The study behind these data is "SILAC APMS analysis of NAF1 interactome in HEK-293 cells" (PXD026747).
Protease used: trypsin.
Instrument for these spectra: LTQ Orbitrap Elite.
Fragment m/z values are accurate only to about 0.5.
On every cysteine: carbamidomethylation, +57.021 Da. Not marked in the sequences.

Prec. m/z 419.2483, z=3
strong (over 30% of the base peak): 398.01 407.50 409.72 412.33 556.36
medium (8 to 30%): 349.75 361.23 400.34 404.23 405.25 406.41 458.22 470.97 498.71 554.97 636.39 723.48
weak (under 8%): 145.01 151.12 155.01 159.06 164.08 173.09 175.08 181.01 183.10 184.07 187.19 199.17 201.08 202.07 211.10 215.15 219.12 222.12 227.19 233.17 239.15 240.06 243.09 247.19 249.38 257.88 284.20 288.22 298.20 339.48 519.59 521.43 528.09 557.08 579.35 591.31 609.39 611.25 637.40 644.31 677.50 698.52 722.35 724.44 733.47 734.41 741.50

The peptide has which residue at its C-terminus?
Lysine, i.e. K.

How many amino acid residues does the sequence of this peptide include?
The peptide is 12 residues long.

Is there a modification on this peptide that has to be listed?
Yes, it carries a SILAC label on K12.

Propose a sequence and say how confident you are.
  GSGNLEAIHIIK(+4.03), probability 0.99

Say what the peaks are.
y1 at 151.12 | y6 at 698.52 | y6 2+ at 349.75 | y8 2+ at 470.97 | y9 2+ at 528.09 | y10 2+ at 556.36 | y11 3+ at 400.34 | b2 at 145.01 | y5-H2O at 609.39 | y7-H2O 2+ at 405.25 | b4-H2O at 298.20 | b7-H2O at 611.25

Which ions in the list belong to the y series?
y1, y6, y8, y9, y10 and y11.